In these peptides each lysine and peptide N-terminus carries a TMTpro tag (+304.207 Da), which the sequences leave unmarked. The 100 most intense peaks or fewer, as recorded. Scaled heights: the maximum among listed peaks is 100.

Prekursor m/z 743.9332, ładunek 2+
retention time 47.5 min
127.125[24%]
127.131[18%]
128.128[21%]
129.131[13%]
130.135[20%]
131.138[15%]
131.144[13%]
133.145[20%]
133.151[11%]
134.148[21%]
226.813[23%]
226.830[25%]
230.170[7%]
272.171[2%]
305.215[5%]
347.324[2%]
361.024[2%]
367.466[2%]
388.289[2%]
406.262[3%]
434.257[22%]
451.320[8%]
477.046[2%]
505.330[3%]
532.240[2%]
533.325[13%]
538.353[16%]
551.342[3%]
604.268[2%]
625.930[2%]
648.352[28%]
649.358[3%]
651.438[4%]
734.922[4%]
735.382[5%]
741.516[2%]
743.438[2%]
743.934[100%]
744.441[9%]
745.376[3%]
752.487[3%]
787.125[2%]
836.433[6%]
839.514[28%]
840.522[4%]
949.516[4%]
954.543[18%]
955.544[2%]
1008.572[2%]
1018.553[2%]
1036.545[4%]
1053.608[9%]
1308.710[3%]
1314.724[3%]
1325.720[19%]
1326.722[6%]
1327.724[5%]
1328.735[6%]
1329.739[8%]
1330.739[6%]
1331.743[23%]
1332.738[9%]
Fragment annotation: 451.320: y1, 538.353: y2, 651.438: y3, 752.487: y4, 839.514: y5, 954.543: y6, 1053.608: y7, 434.257: b1, 533.325: b2, 648.352: b3, 735.382: b4, 836.433: b5, 949.516: b6, 1036.545: b7, 406.262: a1, 505.330: a2, 734.922: precursor-H2O(2+), 743.934: precursor(2+), 305.215: intact tag, 127.125: reporter ion, 127.131: reporter ion, 128.128: reporter ion, 129.131: reporter ion, 130.135: reporter ion, 131.138: reporter ion, 131.144: reporter ion, 133.145: reporter ion, 133.151: reporter ion, 134.148: reporter ion, 649.358: b3+i, 744.441: precursor(2+)+i, 840.522: y5+i, 955.544: y6+i
Matches:
- EVN(deam)STISK, 99%
Mods: deamidation on N3 | Precursor mass error: -1.2 ppm | Bond coverage: 7 of 7 | From protein: Putative actin-binding protein (Bd0697, Q6MPZ1) | Residues: 89-96 | Species: Bdellovibrio bacteriovorus

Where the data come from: enzyme=trypsin. Spectra were acquired on Orbitrap Fusion Lumos.